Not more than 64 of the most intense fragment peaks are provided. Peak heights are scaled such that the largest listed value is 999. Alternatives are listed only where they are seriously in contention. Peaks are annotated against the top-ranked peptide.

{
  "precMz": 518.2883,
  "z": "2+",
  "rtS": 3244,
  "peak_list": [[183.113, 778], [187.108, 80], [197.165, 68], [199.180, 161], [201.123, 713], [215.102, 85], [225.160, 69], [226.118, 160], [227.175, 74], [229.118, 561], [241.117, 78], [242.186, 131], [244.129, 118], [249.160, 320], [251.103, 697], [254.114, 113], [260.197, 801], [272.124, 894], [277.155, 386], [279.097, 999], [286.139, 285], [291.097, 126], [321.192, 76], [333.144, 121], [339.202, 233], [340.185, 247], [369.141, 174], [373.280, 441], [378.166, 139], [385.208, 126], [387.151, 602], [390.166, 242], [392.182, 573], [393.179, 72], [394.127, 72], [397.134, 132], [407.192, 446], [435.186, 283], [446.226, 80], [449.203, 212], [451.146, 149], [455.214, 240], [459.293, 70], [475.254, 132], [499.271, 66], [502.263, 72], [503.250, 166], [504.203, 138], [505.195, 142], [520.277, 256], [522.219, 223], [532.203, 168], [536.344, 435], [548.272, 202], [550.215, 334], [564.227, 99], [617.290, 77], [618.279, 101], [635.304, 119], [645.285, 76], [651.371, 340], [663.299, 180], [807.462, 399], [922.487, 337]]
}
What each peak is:
m/z 260.197: y2 +LK
m/z 373.280: y3 +L
m/z 536.344: y4 +Y
m/z 651.371: y5 +D
m/z 807.462: y7 +GV
m/z 922.487: y8 +D
m/z 229.118: b2 +LD
m/z 286.139: b3 +G
m/z 385.208: b4 +V
m/z 663.299: b6 +DY
m/z 242.186: y2-H2O
m/z 645.285: b6-H2O
m/z 201.123: a2
m/z 635.304: a6
m/z 272.124: internal-DGV
m/z 378.166: internal-VDY
m/z 387.151: internal-DGVD
m/z 392.182: internal-DYL
m/z 435.186: internal-GVDY
Proposed peptides:
1. LDGVDYLLK [confident, 99%]
Modifications: none
Chemical formula: C48H78N10O15
Explained intensity: 45%
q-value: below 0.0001
Protein: Rib72 protein-like protein (LMXM_36_6380, E9AU74)
Location: 495-503
Species: Leishmania mexicana
Measured neutral mass: 1034.562 Da

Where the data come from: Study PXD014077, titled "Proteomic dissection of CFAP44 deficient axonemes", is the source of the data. The analysed material came from Leishmania mexicana MHOM/GT/2001/U1103. The protease here was trypsin. Instrument: Q Exactive (fragmentation by HCD).